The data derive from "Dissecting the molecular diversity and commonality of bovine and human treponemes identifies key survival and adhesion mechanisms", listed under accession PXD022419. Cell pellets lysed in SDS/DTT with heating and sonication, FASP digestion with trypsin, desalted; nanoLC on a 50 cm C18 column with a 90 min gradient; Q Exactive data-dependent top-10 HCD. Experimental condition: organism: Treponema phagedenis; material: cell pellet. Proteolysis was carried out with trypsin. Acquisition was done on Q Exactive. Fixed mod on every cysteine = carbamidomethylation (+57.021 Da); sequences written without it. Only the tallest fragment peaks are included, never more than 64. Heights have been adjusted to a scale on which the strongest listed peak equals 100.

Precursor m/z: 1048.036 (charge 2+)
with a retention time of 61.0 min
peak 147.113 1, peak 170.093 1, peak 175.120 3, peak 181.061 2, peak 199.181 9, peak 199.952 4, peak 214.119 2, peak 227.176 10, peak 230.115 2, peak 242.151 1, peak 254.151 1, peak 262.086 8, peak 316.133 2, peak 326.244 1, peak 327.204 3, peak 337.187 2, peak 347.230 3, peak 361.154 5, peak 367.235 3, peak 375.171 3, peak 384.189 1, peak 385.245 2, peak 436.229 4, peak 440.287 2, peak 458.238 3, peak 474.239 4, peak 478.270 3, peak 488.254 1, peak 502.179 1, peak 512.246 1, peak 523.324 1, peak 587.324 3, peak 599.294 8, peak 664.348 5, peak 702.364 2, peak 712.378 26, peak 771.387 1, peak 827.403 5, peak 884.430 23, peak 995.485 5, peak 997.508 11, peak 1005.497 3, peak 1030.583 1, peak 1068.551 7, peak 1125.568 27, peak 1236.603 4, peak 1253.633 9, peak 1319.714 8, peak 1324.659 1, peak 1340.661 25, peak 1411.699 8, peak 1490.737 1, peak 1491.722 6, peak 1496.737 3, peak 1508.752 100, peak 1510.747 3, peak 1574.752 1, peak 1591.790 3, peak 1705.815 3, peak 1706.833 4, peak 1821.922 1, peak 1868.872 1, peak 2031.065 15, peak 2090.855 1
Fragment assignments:
175.120	y1 +R
436.229	y3 +NF
599.294	y4 +Y
712.378	y5 +I
827.403	y6 +D
884.430	y7 +G
997.508	y8 +I
1068.551	y9 +A
1125.568	y10 +G
1253.633	y11 +Q
1340.661	y12 +S
1411.699	y13 +A
1508.752	y14 +P
227.176	b2 +IL
326.244	b3 +V
440.287	b4 +N
587.324	b5 +M(+15.99)
1236.603	y11-NH3
1490.737	y14-H2O
1491.722	y14-NH3
1591.790	y15-CH4SO
523.324	b5-CH4SO
199.181	a2
214.119	internal VN
242.151	internal GAI
262.086	internal NM(+15.99)
316.133	internal M(+15.99)PA
327.204	internal LVN
361.154	internal VNM(+15.99)
384.189	internal PASQ
474.239	internal LVNM(+15.99)
512.246	internal PASQGA
Top candidate: ILVNM(+15.99)PASQGAIGDIYNFR (confidence 0.99)
Chemical formula: C93H147N25O28S; Calculated mass: 2094.0568 Da; Matched intensity: 78%; Bonds covered: 16 of 18; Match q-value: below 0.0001; Protein: Aldehyde-alcohol dehydrogenase (adhE, A0A0B7H3C5); Location: 393-411; Residues the ladder does not order: N17-F18